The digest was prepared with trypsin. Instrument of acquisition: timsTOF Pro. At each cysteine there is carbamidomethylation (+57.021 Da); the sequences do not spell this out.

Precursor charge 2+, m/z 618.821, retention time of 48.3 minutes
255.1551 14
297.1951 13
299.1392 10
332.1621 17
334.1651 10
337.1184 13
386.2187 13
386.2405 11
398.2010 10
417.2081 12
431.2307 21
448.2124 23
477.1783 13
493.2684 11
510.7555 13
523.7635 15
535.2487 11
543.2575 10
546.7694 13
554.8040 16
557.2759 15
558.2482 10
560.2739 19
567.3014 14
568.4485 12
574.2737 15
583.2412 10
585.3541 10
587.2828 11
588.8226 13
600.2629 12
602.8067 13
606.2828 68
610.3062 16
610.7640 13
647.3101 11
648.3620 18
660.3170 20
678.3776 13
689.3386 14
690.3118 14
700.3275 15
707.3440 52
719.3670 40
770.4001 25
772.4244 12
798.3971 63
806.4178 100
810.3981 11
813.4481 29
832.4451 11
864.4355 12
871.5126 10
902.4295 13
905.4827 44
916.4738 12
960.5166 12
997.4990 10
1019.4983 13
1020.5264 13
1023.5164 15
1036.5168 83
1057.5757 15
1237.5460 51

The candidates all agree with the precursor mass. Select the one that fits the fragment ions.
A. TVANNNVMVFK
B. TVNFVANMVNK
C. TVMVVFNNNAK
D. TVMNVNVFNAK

(C)

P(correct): 0.99
Fragment assignments:
y5	560.2739
y6	707.3440
y7	806.4178
y8	905.4827
y9	1036.5168
b3	332.1621
b4	431.2307
b9	1019.4983
y5-NH3	543.2575
y6-NH3	690.3118
parent-NH3^2	610.3062